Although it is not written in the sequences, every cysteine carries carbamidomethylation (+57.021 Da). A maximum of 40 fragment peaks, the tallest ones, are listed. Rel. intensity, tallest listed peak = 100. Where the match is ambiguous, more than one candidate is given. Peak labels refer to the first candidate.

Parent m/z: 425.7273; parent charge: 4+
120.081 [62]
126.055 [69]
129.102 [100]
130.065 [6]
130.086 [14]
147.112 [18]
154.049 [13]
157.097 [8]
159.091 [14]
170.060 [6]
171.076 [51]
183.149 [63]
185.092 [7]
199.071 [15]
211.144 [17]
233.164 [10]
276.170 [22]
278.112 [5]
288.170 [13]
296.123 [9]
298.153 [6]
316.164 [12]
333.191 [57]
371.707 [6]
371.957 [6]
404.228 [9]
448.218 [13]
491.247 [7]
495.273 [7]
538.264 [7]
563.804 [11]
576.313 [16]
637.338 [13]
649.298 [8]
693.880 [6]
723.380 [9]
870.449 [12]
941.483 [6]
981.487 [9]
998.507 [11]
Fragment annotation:
  147.112 y1 +K
  333.191 y2 +W
  448.218 y3 +D
  576.313 y4 +K
  723.380 y5 +F
  870.449 y6 +F
  998.507 y7 +Q
  563.804 y8 2+ +K
  637.338 y9 2+ +F
  693.880 y10 2+ +I
  495.273 y11 3+ +P
  371.707 y11 4+
  129.102 y1-H2O
  130.086 y1-NH3
  316.164 y2-NH3
  981.487 y7-NH3
  491.247 y7-NH3 2+
  199.071 b2-H2O
  296.123 b3-H2O
  157.097 internal-SP-CO
  183.149 internal-PI-CO
  185.092 internal-SP
  211.144 internal-PI
  276.170 internal-FK
  404.228 internal-FKQ
  538.264 internal-FFKD
  120.081 imm. F
  159.091 imm. W
  371.957 y11 4+ isotope
Best candidate: ESPIFKQFFKDWK (prob. 0.99)
Formula: C84H118N18O20
Calculated mass: 1698.8770 Da
Mass error: +1.8 ppm
Bonds covered: 11 of 12
Source protein: Macrophage-capping protein (CAPG, P40121)
Residues: 336-348
Order not shown by the fragments: E1-S2

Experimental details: Taxonomy: Homo sapiens. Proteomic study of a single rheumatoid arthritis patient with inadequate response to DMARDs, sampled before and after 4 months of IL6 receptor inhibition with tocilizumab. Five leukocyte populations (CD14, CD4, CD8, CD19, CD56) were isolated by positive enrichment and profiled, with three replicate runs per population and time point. Conditions of this sample: clinical group: rheumatoid arthritis; material: CD14+ monocytes; method: LC-MS/MS Q Exactive. Ions fragmented via HCD.